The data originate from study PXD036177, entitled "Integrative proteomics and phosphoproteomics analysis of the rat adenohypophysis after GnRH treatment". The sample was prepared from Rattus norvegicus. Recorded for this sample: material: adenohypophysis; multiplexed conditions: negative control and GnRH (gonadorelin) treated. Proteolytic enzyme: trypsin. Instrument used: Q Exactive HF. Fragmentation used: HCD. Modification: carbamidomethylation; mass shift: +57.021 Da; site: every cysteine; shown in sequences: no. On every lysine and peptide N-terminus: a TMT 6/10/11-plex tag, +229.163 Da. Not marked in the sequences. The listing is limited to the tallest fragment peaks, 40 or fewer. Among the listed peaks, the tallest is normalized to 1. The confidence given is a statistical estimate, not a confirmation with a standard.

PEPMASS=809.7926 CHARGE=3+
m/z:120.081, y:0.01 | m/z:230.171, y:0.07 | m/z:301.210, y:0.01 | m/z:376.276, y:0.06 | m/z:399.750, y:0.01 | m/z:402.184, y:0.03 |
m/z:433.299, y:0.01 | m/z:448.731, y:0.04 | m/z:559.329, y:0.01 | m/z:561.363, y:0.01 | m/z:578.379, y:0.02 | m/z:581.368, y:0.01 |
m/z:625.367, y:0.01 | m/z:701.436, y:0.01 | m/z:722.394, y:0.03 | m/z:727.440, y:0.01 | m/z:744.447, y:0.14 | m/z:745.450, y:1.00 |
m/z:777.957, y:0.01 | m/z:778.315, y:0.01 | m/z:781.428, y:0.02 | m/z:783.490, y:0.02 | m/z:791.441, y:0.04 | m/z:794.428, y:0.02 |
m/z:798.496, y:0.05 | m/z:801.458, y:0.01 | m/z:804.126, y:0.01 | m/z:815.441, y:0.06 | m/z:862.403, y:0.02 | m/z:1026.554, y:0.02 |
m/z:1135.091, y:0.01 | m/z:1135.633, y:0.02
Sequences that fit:
1. AESSEEPALEKPPLDK	90%
Theoretical neutral mass: 2426.3513 Da
Share of listed intensity explained: 20%
Backbone bonds with an ion: 6 of 15
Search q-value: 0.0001
Protein match: Torsin-1A-interacting protein 2 (Tor1aip2, Q6P752)
Protein's organism: Rattus norvegicus
Neutral mass: 2426.356 Da
Identified fragments:
| m/z | ion |
|---|---|
| 230.171 | intact tag |
| 301.210 | b1 |
| 376.276 | y1 |
| 399.750 | y5²⁺ |
| 578.379 | y6²⁺ |
| 701.436 | y4 |
| 783.490 | y10²⁺ |
| 798.496 | y5 |
| 804.126 | prec-NH3³⁺ |
| 815.441 | b11²⁺ |
| 862.403 | b6 |
| 1026.554 | b15²⁺ |